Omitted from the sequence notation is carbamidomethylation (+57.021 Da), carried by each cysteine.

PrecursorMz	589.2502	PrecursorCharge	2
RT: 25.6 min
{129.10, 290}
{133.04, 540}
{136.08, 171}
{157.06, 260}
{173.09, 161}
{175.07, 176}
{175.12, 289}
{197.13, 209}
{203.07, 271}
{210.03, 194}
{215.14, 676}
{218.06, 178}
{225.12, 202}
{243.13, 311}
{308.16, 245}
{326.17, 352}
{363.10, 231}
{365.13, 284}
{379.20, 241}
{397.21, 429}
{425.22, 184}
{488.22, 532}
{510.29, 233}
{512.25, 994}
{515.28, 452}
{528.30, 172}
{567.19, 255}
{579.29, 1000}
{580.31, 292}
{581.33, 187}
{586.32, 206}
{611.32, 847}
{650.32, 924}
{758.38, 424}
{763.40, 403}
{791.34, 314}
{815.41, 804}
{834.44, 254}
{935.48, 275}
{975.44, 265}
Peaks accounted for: 175.12 y1; 425.22 y3; 512.25 y4; 611.32 y5; 758.38 y6; 815.41 y7; 975.44 y8; 488.22 y8²⁺; 203.07 b2; 363.10 b3; 567.19 b5; 175.07 a2; 365.13 int(CGF); 133.04 imm. C(cam); 136.08 imm. Y
First choice: SDCGFVSYSR (very strong)
Modifications: only the fixed ones | Molecular formula: C49H72N14O18S | Monoisotopic mass: 1176.4870 Da | Intensity explained: 43% | Cleavages seen: 7 of 9 | Protein's organism: Dictyostelium discoideum | Precursor neutral mass: 1176.486 Da | Order taken from the database: S1-D2, Y8-S9
Probable second peptide in the scan: ELTALAPSTM(+15.99)K, 2+, precursor 589.31. Ions: 243.13 b2; 528.30 b5; 650.32 y6; 763.40 y7; 834.44 y8; 935.48 y9

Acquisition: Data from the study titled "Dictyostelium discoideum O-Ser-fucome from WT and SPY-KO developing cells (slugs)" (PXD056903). Source organism: Dictyostelium discoideum. Sample details: strain: AX3; genotype: wild type; treatment: immunoprecipitation with anti-O-Ser-fucose antibody; extract: anti-FOS immunoprecipitate. Proteins were cut into peptides with trypsin. Spectra were acquired by HCD fragmentation; the instrument was Q Exactive Plus.